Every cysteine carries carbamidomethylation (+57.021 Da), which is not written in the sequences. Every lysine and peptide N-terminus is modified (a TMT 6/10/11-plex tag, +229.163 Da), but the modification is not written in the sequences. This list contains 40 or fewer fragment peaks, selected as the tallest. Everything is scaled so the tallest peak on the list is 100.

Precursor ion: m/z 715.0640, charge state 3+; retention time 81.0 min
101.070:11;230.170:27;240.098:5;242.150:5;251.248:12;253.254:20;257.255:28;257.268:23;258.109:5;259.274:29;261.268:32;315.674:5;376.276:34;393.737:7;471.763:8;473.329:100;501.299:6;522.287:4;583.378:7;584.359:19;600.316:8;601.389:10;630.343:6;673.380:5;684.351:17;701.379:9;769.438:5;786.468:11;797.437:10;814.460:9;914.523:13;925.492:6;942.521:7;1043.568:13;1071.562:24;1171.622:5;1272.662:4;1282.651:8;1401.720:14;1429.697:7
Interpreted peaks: imm. Q = 101.070, cleaved tag = 230.170, QE-H2O internal = 240.098, b2-H2O^2 = 242.150, QE internal = 258.109, b3^2 = 315.674, y1 = 376.276, b6^2 = 471.763, y2 = 473.329, b2 = 501.299, y3-H2O = 583.378, y3-NH3 = 584.359, b8^2 = 600.316, y3 = 601.389, b3 = 630.343, a4 = 673.380, b4-NH3 = 684.351, b4 = 701.379, a5 = 786.468, b5-NH3 = 797.437, b5 = 814.460, a6 = 914.523, b6-NH3 = 925.492, b6 = 942.521, a7 = 1043.568, b7 = 1071.562, b9-H2O = 1282.651
Candidate sequences: {"RDEAIQEQTEIQPK": "99%"}
PTMs: only the fixed ones | Explained intensity: 67% | Measured neutral mass: 2142.170 Da | Order not shown by the fragments: R1-D2, T9-I11

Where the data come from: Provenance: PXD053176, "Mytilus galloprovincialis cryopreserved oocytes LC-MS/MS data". The specimen is from Mytilus galloprovincialis. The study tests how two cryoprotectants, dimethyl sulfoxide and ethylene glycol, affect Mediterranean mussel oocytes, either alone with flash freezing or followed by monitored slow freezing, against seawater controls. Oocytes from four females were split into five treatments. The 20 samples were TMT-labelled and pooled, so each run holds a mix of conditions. The sample: material: oocytes; multiplexed conditions: seawater control, DMSO 1.5 M, ethylene glycol 1.5 M, each cryoprotectant with flash freezing or monitored slow freezing; fraction: 2. The peptides result from digestion with trypsin. Tandem mass spectra were obtained on LTQ Orbitrap Elite.